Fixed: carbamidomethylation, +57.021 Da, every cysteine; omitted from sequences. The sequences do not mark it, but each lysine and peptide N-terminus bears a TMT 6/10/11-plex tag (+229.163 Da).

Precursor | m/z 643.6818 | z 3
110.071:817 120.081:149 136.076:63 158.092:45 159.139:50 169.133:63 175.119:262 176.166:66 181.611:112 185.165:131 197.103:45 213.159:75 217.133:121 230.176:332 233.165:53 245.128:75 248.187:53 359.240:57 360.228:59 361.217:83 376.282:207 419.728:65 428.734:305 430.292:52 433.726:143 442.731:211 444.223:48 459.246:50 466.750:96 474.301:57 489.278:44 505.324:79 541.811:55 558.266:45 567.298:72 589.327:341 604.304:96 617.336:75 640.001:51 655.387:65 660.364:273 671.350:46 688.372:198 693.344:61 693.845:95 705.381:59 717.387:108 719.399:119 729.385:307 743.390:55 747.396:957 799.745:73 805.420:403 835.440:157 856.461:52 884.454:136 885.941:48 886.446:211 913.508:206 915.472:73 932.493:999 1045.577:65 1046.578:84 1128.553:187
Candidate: MIDASHLPFAQNISR [0.99]
Mods: only the fixed ones
Formula: C82[13C]4H138N23[15N]O24S
Theoretical neutral mass: 1928.0141 Da
Error: +4.9 ppm
Matched intensity: 60%
Backbone bonds with an ion: 10 of 14
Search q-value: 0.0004
Specificity: one end was not made by the enzyme
Marked peaks:
- y8, 932.493
- b5, 747.396
- imm(H), 110.071
- b3, 589.327
- b5-H2O, 729.385
- b4, 660.364
- y1, 175.119
- b6^2, 442.731
- y6, 688.372
- y7, 835.440
- imm(F), 120.081
- b6-H2O^2, 433.726
- b6, 884.454
- internal PF-CO, 217.133
- a5, 719.399
- y8^2, 466.750
- y9 13C, 1046.578
- y5, 617.336
- internal PF, 245.128
- y8-NH3, 915.472
- y9, 1045.577
- internal PFAQ, 444.223
- y6-NH3, 671.350
- internal PFAQN, 558.266
- y1-NH3, 158.092
- y4, 489.278

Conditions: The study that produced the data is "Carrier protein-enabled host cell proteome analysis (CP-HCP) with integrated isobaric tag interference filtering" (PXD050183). Derived from Escherichia coli. The sample: strain: DH5-alpha; material: cell lysate digest; medium: LB broth. Cleaved with trypsin. MS/MS on Orbitrap Fusion, fragmentation by HCD.